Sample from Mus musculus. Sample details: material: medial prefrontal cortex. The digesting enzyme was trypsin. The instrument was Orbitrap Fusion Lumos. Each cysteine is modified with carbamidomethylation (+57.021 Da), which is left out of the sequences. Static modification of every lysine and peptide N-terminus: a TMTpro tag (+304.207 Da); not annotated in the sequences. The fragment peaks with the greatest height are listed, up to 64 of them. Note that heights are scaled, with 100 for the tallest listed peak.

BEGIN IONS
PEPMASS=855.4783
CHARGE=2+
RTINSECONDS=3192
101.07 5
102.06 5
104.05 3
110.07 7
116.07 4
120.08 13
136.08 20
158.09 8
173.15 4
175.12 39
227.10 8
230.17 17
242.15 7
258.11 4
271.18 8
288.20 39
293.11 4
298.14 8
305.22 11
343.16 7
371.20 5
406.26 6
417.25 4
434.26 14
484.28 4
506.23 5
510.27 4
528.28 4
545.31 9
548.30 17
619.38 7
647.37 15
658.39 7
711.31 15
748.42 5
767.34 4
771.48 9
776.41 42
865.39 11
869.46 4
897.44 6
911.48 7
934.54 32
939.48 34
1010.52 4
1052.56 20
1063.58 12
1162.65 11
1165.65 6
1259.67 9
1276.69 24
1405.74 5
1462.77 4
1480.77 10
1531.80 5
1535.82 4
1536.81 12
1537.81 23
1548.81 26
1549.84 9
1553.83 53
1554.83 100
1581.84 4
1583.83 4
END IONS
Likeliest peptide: ENVEYLIQELR (confident)
Elemental formula: C70[13C]7H125N17[15N]2O24
Monoisotopic mass: 1708.9320 Da
Precursor error: +5.8 ppm
Explained intensity: 55%
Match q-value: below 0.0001
From protein: Vacuolar protein sorting-associated protein 45 (Vps45, P97390)
Protein's organism: Mus musculus
Neutral mass: 1708.942 Da
Order not fixed by the main ion series: none
Ion assignments: y1 175.12, y2 288.20, y3 417.25, y4 545.31, y5 658.39, y6 771.48, y7 934.54, y8 1063.58, y9 1162.65, y10 1276.69, b1 434.26, b2 548.30, b3 647.37, b4 776.41, b5 939.48, b6 1052.56, b7 1165.65, b10 1535.82, y1-NH3 158.09, y2-NH3 271.18, y4-NH3 528.28, y10-NH3 1259.67, a1 406.26, a4 748.42, a5 911.48, internal IQ 242.15, internal QE 258.11, internal EY 293.11, internal NVE 343.16, internal IQE 371.20, internal LIQE 484.28, internal NVEY 506.23, immonium Q 101.07, immonium E 102.06, immonium Y 136.08, intact tag 305.22